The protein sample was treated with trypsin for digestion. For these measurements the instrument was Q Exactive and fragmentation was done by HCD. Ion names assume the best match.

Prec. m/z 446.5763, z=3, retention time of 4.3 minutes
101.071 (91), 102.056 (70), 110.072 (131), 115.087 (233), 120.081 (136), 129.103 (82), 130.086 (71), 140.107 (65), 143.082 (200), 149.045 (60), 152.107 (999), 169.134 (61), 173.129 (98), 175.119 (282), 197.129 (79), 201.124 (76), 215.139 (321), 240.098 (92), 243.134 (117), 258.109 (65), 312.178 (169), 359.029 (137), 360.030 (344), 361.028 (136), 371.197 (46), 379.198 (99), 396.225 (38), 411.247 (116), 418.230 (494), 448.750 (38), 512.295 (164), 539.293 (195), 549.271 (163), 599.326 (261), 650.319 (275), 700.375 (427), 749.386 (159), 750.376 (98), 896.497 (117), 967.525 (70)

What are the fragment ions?
y1 +R at 175.119; y2 +H at 312.178; y3 +V at 411.247; y4 +T at 512.295; y5 +S at 599.326; y6 +T at 700.375; y7 +K[+68.0262] at 896.497; y7++ at 448.750; y8 +A at 967.525; b2 +IE at 243.134; b3 +Q at 371.197; y9-H2O++ at 539.293; a2 at 215.139; QAK[+68.0262] internal at 396.225; imm Q at 101.071; imm E at 102.056; imm H at 110.072

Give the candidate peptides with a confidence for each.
{"IEQAK[+68.0262]TSTVHR": 0.99}

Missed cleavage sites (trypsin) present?
There are none.